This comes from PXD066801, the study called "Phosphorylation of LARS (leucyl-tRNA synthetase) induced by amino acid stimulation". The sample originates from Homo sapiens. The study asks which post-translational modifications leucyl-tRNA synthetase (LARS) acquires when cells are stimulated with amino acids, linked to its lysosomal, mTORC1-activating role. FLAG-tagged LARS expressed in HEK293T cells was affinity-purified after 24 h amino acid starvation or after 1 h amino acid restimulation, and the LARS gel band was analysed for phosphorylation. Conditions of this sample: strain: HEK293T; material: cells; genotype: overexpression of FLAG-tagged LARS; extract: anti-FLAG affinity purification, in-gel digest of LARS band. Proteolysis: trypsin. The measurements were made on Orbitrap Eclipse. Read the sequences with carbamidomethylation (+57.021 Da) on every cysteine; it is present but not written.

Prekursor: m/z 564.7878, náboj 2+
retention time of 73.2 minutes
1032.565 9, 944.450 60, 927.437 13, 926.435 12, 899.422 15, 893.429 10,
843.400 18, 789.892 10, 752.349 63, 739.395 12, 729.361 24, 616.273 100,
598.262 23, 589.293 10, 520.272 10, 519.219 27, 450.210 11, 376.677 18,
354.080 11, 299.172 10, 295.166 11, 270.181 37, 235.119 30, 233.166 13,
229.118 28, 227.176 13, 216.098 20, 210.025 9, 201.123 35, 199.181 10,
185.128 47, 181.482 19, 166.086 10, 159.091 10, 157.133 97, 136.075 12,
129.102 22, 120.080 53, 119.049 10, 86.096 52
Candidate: ALTNLPHTDF
How sure: 99%
Formula: C51H77N13O16
Mass error: -0.1 ppm
Explained intensity: 59%
Cleavages seen: 6 of 9
Protein: Eukaryotic translation initiation factor 3 subunit K (EIF3K, Q9UBQ5)
Position in protein: 73-82
Precursor neutral mass: 1127.561 Da
Order taken from the database: A1-L2, H7-D9
Peak annotations: 86.096 (imm(L/I)); 120.080 (imm(F)); 157.133 (a2); 166.086 (y1); 185.128 (b2); 216.098 (int. TN); 235.119 (int. PH); 519.219 (y4); 520.272 (y9-H2O 2+); 598.262 (y5-H2O); 616.273 (y5); 729.361 (y6); 843.400 (y7); 926.435 (y8-H2O); 927.437 (y8-H2O isotope); 944.450 (y8)